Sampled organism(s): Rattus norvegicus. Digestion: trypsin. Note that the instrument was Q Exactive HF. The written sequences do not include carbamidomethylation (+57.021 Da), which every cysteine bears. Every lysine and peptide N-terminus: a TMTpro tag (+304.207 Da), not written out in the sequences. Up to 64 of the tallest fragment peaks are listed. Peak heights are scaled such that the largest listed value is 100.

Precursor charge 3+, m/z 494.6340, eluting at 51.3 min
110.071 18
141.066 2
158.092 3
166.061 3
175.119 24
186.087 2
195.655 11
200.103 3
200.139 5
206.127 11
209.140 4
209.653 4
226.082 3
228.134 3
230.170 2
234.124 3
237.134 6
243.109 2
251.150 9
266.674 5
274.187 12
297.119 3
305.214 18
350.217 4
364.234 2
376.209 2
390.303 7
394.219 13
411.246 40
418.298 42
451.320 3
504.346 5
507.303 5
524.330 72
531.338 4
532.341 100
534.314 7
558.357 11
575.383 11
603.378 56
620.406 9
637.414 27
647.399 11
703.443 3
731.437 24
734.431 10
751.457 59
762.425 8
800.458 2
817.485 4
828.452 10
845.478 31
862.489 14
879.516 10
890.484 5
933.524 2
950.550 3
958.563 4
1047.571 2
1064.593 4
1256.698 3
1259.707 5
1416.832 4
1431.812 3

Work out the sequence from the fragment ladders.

From precursor m/z 494.6340 and charge 3+, the neutral mass comes to 1480.880 Da.

y fragments, read from the C-terminus, starting with one water and one proton (19.018):
y1 175.119: +156.101 = R
y2 274.187: +99.068 = V
y3 411.246: +137.059 = H
y4 524.330: +113.084 = L/I
y5 637.414: +113.084 = L/I
y6 751.457: +114.043 = N
y7 879.516: +128.059 = Q
y8 950.550: +71.034 = A
y9 1064.593: +114.043 = N
Subtract the last y ion from the whole peptide (MH+): 417.29 = L/I with the terminal +304.21

b series, read from the N-terminus, beginning at a proton (1.007):
b1 418.298: +417.291 = L/I with the terminal +304.21
b2 532.341: +114.043 = N
b3 603.378: +71.037 = A
b4 731.437: +128.059 = Q
b5 845.478: +114.041 = N
b6 958.563: +113.085 = L/I

Matched peptide: LNAQNIIHVR. Calculated mass: 1480.880 Da. Caveat: nothing in these steps tells L from I.

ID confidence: 99%
Peak labels: 532.341: b2; 524.330: y4; 751.457: y6; 603.378: b3; 418.298: b1; 411.246: y3; 845.478: b5; 637.414: y5; 731.437: b4; 175.119: y1; 110.071: Imm-H; 305.214: intact tag; 862.489: y7-NH3; 394.219: y3-NH3; 274.187: y2; 206.127: y3++; 575.383: a3; 828.452: b5-NH3; 879.516: y7; 734.431: y6-NH3; 251.150: IH internal; 390.303: a1; 237.134: HV internal; 507.303: y4-NH3; 504.346: a2; 200.139: NI-CO internal; 350.217: IHV internal; 209.140: HV-CO internal; 817.485: a5; 958.563: b6; 1064.593: y9; 200.103: AQ internal; 158.092: y1-NH3; 703.443: a4; 950.550: y8; 228.134: NI internal; 933.524: y8-NH3; 243.109: QN internal; 364.234: IIH internal; 1047.571: y9-NH3; 186.087: NA internal